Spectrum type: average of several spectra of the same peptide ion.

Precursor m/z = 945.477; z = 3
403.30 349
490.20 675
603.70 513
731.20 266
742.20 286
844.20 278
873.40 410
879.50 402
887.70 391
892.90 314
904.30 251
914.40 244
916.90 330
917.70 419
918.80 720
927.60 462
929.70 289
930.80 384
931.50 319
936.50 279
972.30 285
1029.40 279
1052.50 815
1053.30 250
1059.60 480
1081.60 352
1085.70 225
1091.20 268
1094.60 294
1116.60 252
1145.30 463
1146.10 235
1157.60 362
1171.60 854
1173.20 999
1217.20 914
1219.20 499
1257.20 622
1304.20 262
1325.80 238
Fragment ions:
403.30	y3
490.20	y4
603.70	y5
879.50	b17-H2O++
887.70	b8
916.90	y17++
1052.50	b20++
1059.60	y9
1116.60	b21++
1173.20	b22++
1219.20	y22++
1257.20	b24-H2O++
1325.80	y24++
Rank 1: AINVFDVQDQDSASATLSQIQLSVER (confidence 90%)
Modifications: none
Chemical formula: C120H196N34O45
Share of listed intensity explained: 40%
Backbone bonds with an ion: 9 of 25
Order not shown by the fragments: A1-I2, N3-V4, F5-Q8, Q10-L17, S18-I20, V24-R26

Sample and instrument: The specimen is from Schizosaccharomyces pombe. The method of fragmentation was CID. Expect fragment mass errors of up to 0.5 m/z.